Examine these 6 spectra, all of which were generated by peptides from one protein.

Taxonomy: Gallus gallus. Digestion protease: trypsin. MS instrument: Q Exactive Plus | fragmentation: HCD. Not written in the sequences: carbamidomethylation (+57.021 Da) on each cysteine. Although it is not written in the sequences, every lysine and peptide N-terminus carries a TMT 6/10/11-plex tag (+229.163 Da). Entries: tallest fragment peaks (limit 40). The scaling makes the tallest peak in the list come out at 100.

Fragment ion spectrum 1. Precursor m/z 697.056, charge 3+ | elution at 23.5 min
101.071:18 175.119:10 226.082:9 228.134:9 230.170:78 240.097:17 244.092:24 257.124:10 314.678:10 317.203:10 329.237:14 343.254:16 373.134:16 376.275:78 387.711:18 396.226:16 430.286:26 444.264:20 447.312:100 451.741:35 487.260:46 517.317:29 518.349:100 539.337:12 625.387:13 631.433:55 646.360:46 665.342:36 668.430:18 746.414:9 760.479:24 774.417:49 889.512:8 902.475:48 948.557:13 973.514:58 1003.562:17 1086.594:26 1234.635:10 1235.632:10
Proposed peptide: SISEQQALNEELAAK
Match confidence: 99%
Identified fragments:
376.275	y1
447.312	y2
518.349	y3
631.433	y4
760.479	y5
889.512	y6
1003.562	y7
317.203	b1
430.286	b2
517.317	b3
646.360	b4
774.417	b5
902.475	b6
973.514	b7
1086.594	b8
226.082	internal NE-H2O
228.134	internal LN
244.092	internal NE
257.124	internal QQ
373.134	internal NEE
101.071	imm(Q)
230.170	tag ion

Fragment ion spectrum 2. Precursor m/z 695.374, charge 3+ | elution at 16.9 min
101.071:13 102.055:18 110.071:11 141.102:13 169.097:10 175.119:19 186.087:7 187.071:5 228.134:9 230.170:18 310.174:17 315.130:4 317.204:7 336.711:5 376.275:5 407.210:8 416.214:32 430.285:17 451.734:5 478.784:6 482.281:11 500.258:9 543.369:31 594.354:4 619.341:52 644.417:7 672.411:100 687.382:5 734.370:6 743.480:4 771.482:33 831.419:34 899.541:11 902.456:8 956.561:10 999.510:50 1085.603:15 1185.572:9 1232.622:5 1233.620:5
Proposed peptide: SLLEVQGEPAPDHGHIR
Match confidence: 99%
Identified fragments:
175.119	y1
482.281	y4
619.341	y5
310.174	y5(2+)
734.370	y6
831.419	y7
416.214	y7(2+)
902.456	y8
451.734	y8(2+)
999.510	y9
500.258	y9(2+)
1185.572	y11
317.204	b1
430.285	b2
543.369	b3
672.411	b4
771.482	b5
899.541	b6
956.561	b7
1085.603	b8
407.210	y7-H2O(2+)
644.417	a4
743.480	a5
141.102	internal PA-CO
169.097	internal PA
186.087	internal QG
187.071	internal GE
228.134	internal VQ
315.130	internal QGE
101.071	imm(Q)
102.055	imm(E)
110.071	imm(H)
230.170	tag ion

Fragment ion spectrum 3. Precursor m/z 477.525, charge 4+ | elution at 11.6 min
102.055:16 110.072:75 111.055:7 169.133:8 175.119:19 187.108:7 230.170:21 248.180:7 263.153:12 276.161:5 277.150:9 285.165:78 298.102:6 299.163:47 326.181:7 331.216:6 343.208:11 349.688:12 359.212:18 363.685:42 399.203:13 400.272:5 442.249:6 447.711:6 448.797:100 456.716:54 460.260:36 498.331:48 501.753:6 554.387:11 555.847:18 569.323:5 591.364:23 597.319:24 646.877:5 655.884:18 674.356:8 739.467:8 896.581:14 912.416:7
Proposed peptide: ETHEADVPVKPAR
Match confidence: 99%
Identified fragments:
175.119	y1
343.208	y3
400.272	y5(2+)
896.581	y6
448.797	y6(2+)
498.331	y7(2+)
555.847	y8(2+)
591.364	y9(2+)
655.884	y10(2+)
359.212	b1
460.260	b2
597.319	b3
299.163	b3(2+)
363.685	b4(2+)
399.203	b5(2+)
456.716	b6(2+)
326.181	y3-NH3
646.877	y10-H2O(2+)
442.249	b2-H2O
447.711	b6-H2O(2+)
331.216	a1
569.323	a3
554.387	internal PVK
102.055	imm(E)
110.072	imm(H)
230.170	tag ion

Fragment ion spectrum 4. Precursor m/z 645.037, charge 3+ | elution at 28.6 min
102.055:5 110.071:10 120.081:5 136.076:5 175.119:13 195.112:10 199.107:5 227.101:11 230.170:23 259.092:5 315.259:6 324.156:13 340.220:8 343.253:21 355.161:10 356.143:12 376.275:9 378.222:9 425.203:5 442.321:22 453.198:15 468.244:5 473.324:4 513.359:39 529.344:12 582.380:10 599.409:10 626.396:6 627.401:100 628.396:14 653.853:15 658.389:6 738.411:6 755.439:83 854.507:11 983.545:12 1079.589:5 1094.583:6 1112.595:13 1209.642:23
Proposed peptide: IVANPPEEVPEQLLR
Match confidence: 99%
Identified fragments:
175.119	y1
529.344	y4
658.389	y5
755.439	y6
378.222	y6(2+)
854.507	y7
983.545	y8
1112.595	y9
1209.642	y10
653.853	y11(2+)
343.253	b1
442.321	b2
513.359	b3
627.401	b4
1079.589	b8
738.411	y6-NH3
1094.583	y9-H2O
315.259	a1
599.409	a4
195.112	internal PP
199.107	internal PE-CO
227.101	internal PE
259.092	internal EE
324.156	internal PPE
355.161	internal PEQ
356.143	internal PEE
453.198	internal PPEE
468.244	internal PEQL
102.055	imm(E)
230.170	tag ion

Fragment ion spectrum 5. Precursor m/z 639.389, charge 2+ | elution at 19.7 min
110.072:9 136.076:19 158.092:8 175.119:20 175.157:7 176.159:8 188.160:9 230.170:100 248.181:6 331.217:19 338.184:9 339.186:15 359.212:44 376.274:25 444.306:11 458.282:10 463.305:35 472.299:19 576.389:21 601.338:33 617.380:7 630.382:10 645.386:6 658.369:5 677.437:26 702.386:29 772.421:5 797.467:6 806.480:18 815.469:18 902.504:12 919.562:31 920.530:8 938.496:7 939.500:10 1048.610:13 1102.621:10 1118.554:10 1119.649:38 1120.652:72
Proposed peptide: ELETLSK
Match confidence: 99%
Identified fragments:
376.274	y1
463.305	y2
576.389	y3
677.437	y4
806.480	y5
919.562	y6
359.212	b1
472.299	b2
601.338	b3
702.386	b4
815.469	b5
902.504	b6
797.467	b5-H2O
331.217	a1
444.306	a2
630.382	p-H2O(2+)
230.170	tag ion

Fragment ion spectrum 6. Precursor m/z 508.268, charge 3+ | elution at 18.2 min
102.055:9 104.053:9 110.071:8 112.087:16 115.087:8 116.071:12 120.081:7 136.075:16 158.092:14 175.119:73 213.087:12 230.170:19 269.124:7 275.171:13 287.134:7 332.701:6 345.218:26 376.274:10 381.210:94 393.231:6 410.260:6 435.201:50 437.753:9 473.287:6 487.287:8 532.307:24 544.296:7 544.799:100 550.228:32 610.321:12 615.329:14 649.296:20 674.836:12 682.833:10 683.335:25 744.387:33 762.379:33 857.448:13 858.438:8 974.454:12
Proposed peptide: YRPDLVDMER
Match confidence: 99%
Identified fragments:
175.119	y1
435.201	y3
550.228	y4
649.296	y5
762.379	y6
974.454	y8
393.231	b1
275.171	b2(2+)
381.210	b4(2+)
437.753	b5(2+)
487.287	b6(2+)
544.799	b7(2+)
610.321	b8(2+)
674.836	b9(2+)
158.092	y1-NH3
287.134	y2-NH3
532.307	b2-NH3
744.387	b4-NH3
213.087	internal PD
102.055	imm(E)
104.053	imm(M)
112.087	imm(R-NH3)
136.075	imm(Y)
230.170	tag ion

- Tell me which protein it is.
  Microtubule actin crosslinking factor 1 (MACF1, A0A8V0Z4R2).